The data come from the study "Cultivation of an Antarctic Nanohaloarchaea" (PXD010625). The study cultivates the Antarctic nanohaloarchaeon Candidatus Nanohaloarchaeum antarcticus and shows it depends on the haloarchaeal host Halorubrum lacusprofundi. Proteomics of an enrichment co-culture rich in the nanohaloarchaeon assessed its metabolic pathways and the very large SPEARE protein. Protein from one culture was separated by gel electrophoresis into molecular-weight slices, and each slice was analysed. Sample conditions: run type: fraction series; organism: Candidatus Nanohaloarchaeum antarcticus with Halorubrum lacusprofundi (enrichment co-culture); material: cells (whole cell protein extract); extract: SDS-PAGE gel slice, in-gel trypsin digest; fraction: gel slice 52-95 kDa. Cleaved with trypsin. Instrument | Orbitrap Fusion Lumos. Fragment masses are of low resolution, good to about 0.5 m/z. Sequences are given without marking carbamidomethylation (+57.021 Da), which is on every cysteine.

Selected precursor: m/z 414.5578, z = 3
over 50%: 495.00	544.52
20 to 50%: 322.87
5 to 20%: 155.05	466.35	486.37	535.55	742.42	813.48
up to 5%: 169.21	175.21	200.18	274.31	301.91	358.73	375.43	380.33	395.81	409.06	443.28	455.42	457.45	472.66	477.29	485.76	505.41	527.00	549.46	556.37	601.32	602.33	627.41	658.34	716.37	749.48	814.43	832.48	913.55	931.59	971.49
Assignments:
| m/z | ion |
|---|---|
| 175.21 | y1 |
| 322.87 | y5^2+ |
| 380.33 | y6^2+ |
| 931.59 | y8 |
| 466.35 | y8^2+ |
| 495.00 | y9^2+ |
| 544.52 | y10^2+ |
| 155.05 | b2 |
| 443.28 | y3-NH3 |
| 556.37 | y4-NH3 |
| 627.41 | y5-NH3 |
| 742.42 | y6-NH3 |
| 971.49 | y9-NH3 |
| 535.55 | y10-H2O^2+ |
Call: GPVGTADALRER (prob. 99%)
PTMs: none; Molecular formula: C51H88N18O18; Mass error: -0.7 ppm; Share of listed intensity explained: 75%; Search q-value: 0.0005; Observed mass: 1240.652 Da; Residues whose order the peaks leave open: G1-P2, T5-A6, A8-E11